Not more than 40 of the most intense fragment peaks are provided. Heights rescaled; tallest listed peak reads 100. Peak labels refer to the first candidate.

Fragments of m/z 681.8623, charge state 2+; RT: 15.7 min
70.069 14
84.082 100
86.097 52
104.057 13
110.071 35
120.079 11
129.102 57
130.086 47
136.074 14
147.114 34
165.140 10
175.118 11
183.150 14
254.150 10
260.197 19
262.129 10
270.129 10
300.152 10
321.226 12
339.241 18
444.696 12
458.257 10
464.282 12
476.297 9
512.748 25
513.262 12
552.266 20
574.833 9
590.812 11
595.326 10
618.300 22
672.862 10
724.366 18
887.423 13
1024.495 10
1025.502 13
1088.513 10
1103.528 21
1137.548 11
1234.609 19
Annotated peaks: y1 +K = 147.114; y2 +L = 260.197; y4 +GF = 464.282; y5 +M = 595.326; y6 +E = 724.366; y7 +Y = 887.423; y8 +H = 1024.495; y8++ = 512.748; y9 +L = 1137.548; y10 +P = 1234.609; b3 +KPL = 339.241; b4 +H = 476.297; b9 = 1103.528; b9++ = 552.266; y1-H2O = 129.102; y1-NH3 = 130.086; b3-H2O = 321.226; p-H2O++ = 672.862; immonium K-NH3 = 84.082; immonium L/I = 86.097; immonium H = 110.071; immonium F = 120.079; immonium Y = 136.074
Rank 1: KPLHYEMGFLK (confident)
Modifications: none
Molecular formula: C65H99N15O15S
Monoisotopic mass: 1361.7166 Da
Error: -4.8 ppm
Share of listed intensity explained: 74%
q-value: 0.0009
Protein match: THAP domain-containing protein 4 (107964437, A0A7M7IFU5)
Protein's organism: Apis mellifera
Precursor neutral mass: 1361.710 Da

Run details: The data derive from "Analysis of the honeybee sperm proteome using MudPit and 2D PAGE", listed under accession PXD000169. Sample from Apis mellifera. The study catalogues the proteins of honeybee sperm. Sperm was separated from seminal fluid of pooled ejaculates from sexually mature males and analysed by 2D PAGE with LC-MS of spots and by gel-free MudPIT. Sample details: material: sperm; time: adult male, 2-3 weeks after emergence; method: MudPIT, strong cation exchange then C18, Agilent QTOF. Digested with trypsin.